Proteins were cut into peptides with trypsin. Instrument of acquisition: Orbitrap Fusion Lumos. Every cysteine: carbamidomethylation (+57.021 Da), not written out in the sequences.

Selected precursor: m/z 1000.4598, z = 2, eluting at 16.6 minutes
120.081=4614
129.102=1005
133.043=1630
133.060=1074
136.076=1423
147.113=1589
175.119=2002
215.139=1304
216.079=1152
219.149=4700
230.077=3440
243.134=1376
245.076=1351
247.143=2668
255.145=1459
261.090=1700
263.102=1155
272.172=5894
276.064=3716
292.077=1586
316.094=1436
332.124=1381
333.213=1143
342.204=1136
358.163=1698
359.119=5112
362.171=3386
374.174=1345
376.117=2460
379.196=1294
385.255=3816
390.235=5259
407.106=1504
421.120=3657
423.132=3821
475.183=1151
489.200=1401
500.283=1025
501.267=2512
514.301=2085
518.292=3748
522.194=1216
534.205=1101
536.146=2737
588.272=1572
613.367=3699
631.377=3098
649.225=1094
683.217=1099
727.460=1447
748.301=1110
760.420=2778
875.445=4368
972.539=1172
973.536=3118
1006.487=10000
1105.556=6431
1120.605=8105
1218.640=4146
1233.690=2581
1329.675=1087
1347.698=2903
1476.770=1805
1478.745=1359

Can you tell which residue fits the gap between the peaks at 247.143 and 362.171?
Here the gap is 115.028, a match for aspartate (D) with its residue mass of 115.027.

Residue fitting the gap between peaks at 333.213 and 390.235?
The spacing comes out at 57.022. That corresponds to glycine (G), residue mass 57.021.

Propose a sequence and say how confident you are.
VFDCMELVMDELQGSVK [confident, 99%]

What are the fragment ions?
147.113 y1, 333.213 y3, 390.235 y4, 518.292 y5, 631.377 y6, 760.420 y7, 875.445 y8, 1006.487 y9, 1105.556 y10, 1218.640 y11, 247.143 b2, 362.171 b3, 129.102 y1-H2O, 500.283 y5-H2O, 501.267 y5-NH3, 613.367 y6-H2O, 1329.675 y12-H2O, 219.149 a2, 215.139 internal-EL-CO, 243.134 internal-EL, 245.076 internal-DE, 261.090 internal-ME, 263.102 internal-FD, 276.064 internal-DC, 292.077 internal-CM, 342.204 internal-ELV, 358.163 internal-DEL, 374.174 internal-MEL, 376.117 internal-MDE, 407.106 internal-DCM, 421.120 internal-CME, 423.132 internal-FDC, 475.183 internal-VMDE, 489.200 internal-MDEL, 534.205 internal-CMEL, 536.146 internal-DCME, 120.081 immonium F, 133.043 immonium C(cam)

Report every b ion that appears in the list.
b2 and b3.

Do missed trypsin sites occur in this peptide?
The peptide contains none.

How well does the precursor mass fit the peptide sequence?
Calculated m/z: 1000.4623; error: -2.5 ppm.

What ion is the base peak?
Ion y9 is the peak at m/z 1006.487: the last 9 residues (MDELQGSVK), charge 1+.